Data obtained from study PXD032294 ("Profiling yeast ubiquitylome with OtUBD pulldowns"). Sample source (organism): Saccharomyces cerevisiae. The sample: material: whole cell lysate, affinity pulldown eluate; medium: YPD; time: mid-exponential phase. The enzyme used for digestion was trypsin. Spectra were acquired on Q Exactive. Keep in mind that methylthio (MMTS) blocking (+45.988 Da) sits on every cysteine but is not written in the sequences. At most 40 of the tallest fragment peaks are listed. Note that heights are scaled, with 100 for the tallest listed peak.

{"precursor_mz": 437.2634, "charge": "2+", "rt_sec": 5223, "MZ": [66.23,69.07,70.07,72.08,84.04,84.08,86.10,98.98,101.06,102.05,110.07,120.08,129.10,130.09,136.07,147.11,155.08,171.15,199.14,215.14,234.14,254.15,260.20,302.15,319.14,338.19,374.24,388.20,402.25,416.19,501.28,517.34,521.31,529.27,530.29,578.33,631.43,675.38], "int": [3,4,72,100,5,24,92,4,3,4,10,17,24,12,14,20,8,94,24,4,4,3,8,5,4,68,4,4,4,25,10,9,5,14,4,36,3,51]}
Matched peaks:
mz,ion
147.11,y1 +K
260.20,y2 +I
374.24,y3 +N
521.31,y4 +F
578.33,y5 +G
675.38,y6 +P
338.19,y6^2
199.14,b2 +VV
129.10,y1-H2O
130.09,y1-NH3
171.15,a2
155.08,PG internal
254.15,VPG internal
302.15,PGF internal
319.14,GFN internal
416.19,PGFN internal
529.27,PGFNI internal
70.07,imm(P)
72.08,imm(V)
84.08,imm(K-NH3)
86.10,imm(L/I)
120.08,imm(F)
Likeliest peptide: VVPGFNIK
How sure: confident, 99%
Alternatives: none close
Modifications: none
Precursor mass error: +0.3 ppm
Bond coverage: 6 of 7
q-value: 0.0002
Protein match: D-arabinono-1,4-lactone oxidase (ALO1, P54783)
Residues: 190-197
Measured neutral mass: 872.512 Da